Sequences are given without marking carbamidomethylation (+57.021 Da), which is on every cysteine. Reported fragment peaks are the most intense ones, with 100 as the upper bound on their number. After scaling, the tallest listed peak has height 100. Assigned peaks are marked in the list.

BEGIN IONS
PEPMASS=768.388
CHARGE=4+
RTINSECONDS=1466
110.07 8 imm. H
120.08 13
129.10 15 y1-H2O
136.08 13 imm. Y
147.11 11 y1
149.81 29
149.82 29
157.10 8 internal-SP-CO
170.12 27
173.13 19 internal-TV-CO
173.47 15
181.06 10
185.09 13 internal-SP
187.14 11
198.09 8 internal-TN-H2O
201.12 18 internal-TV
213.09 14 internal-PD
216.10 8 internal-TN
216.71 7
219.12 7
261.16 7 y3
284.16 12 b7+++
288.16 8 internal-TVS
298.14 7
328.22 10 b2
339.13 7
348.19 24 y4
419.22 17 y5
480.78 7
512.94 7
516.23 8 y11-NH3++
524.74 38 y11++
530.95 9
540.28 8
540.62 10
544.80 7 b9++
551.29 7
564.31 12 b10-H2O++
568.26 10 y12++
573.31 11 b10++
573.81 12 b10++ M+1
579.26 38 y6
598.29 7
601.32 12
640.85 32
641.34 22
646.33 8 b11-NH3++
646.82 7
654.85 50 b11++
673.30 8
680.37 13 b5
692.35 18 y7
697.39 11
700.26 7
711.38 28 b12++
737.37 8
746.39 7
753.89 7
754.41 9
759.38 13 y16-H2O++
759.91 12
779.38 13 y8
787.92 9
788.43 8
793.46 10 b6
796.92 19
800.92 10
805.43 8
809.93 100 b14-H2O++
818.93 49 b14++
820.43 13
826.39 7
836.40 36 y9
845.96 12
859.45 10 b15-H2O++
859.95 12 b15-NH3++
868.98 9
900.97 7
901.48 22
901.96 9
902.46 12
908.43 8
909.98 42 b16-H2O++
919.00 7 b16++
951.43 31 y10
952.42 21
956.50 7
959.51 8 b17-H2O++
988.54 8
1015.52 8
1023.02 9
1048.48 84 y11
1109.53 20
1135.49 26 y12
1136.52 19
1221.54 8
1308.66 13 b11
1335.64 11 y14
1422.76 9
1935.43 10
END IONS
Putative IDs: {"LK[+86.0368]TNHIGHTGYLNTVTVSPDGSLCASGGK": "90%"}
Modifications: hydroxyisobutyrylation on K2; Share of listed intensity explained: 60%; From protein: Small ribosomal subunit protein RACK1 (Rack1, P68040); Organism: Mus musculus; Order not fixed by the main ion series: L1-K2, T3-H5, H8-T9, N13-T14

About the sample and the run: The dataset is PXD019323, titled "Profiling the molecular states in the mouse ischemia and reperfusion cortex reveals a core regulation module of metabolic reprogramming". Sampled organism(s): Mus musculus. Enzyme: trypsin. Fragmentation was carried out by HCD, with Q Exactive Plus as the instrument.